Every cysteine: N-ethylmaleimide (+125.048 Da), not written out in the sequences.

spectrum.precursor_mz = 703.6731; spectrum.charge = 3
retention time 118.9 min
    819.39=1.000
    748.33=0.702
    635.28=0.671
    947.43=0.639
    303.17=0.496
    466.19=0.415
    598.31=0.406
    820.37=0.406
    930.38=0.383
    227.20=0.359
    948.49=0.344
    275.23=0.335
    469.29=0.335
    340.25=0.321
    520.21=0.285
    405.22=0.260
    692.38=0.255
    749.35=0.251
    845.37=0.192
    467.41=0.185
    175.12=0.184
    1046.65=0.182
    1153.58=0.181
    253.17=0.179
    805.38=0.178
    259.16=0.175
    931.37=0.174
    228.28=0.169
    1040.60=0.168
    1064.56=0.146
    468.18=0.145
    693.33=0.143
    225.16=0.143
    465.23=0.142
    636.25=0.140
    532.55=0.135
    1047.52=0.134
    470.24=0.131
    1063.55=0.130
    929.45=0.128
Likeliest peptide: [Acetyl]-IFYPEIEEVQALDDTER
Estimated probability: 85%
Mods: acetylation on the N-terminus; Theoretical neutral mass: 2107.9950 Da; Protein: Deoxyuridine 5'-triphosphate nucleotidohydrolase, mitochondrial (DUT, P33316); Position in protein: 225-241; Order taken from the database: I1-F2, P4-E5, T15-E16
Identified fragments:
175.12	y1+
405.22	y3+
520.21	y4+
635.28	y5+
748.33	y6+
819.39	y7+
947.43	y8+
1046.65	y9+
303.17	b2+
466.19	b3+
692.38	b5+
805.38	b6+
1063.55	b8+
532.55	b8++
929.45	y8-H2O+
465.23	y8-H2O++
275.23	a2+
636.25	y5+ M+1
693.33	b5+ M+1
749.35	y6+ M+1
820.37	y7+ M+1
948.49	y8+ M+1
1047.52	y9+ M+1

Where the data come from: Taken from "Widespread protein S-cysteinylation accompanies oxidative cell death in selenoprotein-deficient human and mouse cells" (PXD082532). The study's record names Homo sapiens and Mus musculus. The digest was prepared with trypsin. Acquisition details: instrument Orbitrap Fusion Lumos, fragmentation HCD. Low-resolution MS/MS; allow 0.5 m/z on fragment masses.